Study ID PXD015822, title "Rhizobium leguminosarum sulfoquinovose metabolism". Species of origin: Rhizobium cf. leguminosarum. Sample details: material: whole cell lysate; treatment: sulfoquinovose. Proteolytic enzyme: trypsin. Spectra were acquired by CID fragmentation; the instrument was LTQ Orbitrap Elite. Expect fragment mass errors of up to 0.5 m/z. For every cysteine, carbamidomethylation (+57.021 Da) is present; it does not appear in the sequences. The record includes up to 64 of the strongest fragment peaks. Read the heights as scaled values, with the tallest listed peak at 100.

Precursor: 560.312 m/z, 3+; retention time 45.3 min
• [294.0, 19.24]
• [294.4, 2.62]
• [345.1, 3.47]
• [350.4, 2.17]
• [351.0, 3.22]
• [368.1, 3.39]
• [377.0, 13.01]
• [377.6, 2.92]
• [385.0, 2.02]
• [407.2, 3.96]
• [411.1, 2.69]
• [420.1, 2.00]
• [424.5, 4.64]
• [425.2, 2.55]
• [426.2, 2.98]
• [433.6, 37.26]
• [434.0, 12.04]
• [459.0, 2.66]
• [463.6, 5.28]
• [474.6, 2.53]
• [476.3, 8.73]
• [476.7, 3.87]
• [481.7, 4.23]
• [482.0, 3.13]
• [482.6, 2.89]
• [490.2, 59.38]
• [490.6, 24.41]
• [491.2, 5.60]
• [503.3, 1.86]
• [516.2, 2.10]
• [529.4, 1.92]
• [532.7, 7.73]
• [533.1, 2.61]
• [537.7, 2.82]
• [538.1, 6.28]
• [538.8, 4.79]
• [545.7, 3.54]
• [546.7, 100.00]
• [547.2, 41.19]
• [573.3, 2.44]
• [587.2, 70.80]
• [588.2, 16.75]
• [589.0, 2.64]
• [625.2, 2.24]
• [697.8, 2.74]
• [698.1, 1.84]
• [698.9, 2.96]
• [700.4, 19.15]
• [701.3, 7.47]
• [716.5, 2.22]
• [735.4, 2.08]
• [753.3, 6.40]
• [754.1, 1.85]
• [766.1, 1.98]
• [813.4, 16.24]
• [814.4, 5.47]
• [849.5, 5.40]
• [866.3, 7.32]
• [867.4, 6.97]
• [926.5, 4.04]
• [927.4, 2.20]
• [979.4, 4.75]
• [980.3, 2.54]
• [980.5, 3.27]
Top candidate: QRPGDAQIIIPVSER (prob. 0.99)
Modifications: none | Elemental formula: C72H123N23O23 | Calculated mass: 1677.9162 Da | Share of listed intensity explained: 69% | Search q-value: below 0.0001 | Precursor neutral mass: 1677.914 Da | Order taken from the database: Q1-R2, P3-A6, V12-R15
Marked peaks:
• [294.0, 19.24] y5^2+
• [294.4, 2.62] ?
• [345.1, 3.47] ?
• [350.4, 2.17] ?
• [351.0, 3.22] ?
• [368.1, 3.39] ?
• [377.0, 13.01] b7^2+
• [377.6, 2.92] ?
• [385.0, 2.02] ?
• [407.2, 3.96] y7^2+
• [411.1, 2.69] ?
• [420.1, 2.00] ?
• [424.5, 4.64] ?
• [425.2, 2.55] ?
• [426.2, 2.98] ?
• [433.6, 37.26] b8^2+
• [434.0, 12.04] ?
• [459.0, 2.66] ?
• [463.6, 5.28] ?
• [474.6, 2.53] ?
• [476.3, 8.73] ?
• [476.7, 3.87] ?
• [481.7, 4.23] ?
• [482.0, 3.13] ?
• [482.6, 2.89] ?
• [490.2, 59.38] y4
• [490.6, 24.41] b9^2+
• [491.2, 5.60] ?
• [503.3, 1.86] ?
• [516.2, 2.10] ?
• [529.4, 1.92] ?
• [532.7, 7.73] ?
• [533.1, 2.61] ?
• [537.7, 2.82] ?
• [538.1, 6.28] ?
• [538.8, 4.79] ?
• [545.7, 3.54] ?
• [546.7, 100.00] b10^2+
• [547.2, 41.19] ?
• [573.3, 2.44] ?
• [587.2, 70.80] y5
• [588.2, 16.75] y5 M+1
• [589.0, 2.64] ?
• [625.2, 2.24] b6
• [697.8, 2.74] y13^2+
• [698.1, 1.84] ?
• [698.9, 2.96] ?
• [700.4, 19.15] y6
• [701.3, 7.47] y6 M+1
• [716.5, 2.22] ?
• [735.4, 2.08] ?
• [753.3, 6.40] b7
• [754.1, 1.85] b7 M+1
• [766.1, 1.98] ?
• [813.4, 16.24] y7
• [814.4, 5.47] y7 M+1
• [849.5, 5.40] ?
• [866.3, 7.32] b8
• [867.4, 6.97] ?
• [926.5, 4.04] y8
• [927.4, 2.20] y8 M+1
• [979.4, 4.75] b9
• [980.3, 2.54] b9 M+1
• [980.5, 3.27] ?